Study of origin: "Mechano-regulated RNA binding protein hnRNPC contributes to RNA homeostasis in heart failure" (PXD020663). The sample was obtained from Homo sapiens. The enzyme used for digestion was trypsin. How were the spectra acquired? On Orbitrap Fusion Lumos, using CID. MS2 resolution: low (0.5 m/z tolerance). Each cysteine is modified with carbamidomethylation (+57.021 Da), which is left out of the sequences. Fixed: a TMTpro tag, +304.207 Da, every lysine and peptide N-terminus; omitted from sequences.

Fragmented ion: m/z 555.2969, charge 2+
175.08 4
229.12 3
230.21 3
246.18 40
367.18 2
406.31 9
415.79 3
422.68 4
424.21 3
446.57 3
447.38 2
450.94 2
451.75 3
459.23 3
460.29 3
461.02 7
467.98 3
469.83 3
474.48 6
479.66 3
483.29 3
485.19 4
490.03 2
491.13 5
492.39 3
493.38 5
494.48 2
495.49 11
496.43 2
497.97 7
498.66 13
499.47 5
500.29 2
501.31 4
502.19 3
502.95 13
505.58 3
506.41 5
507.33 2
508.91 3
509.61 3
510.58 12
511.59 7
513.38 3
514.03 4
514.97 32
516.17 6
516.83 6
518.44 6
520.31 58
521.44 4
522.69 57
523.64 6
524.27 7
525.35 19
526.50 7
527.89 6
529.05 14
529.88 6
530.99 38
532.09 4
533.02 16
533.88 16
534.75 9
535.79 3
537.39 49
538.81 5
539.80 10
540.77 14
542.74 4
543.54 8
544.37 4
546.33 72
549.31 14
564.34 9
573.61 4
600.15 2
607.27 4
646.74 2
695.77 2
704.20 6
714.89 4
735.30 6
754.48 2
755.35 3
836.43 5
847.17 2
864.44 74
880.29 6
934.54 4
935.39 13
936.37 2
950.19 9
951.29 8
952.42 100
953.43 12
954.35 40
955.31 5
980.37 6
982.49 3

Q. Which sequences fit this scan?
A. {"TSNQEAR": "90%"}

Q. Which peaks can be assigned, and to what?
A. 175.08 y1, 246.18 y2, 406.31 b1, 493.38 b2, 546.33 p-H2O++, 607.27 b3, 735.30 b4, 864.44 b5, 935.39 b6, 936.37 b6 13C

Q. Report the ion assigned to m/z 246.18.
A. The ion observed at m/z 246.18 is y2. It represents the last 2 residues (AR), charge 1+.

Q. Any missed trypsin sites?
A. No missed cleavages.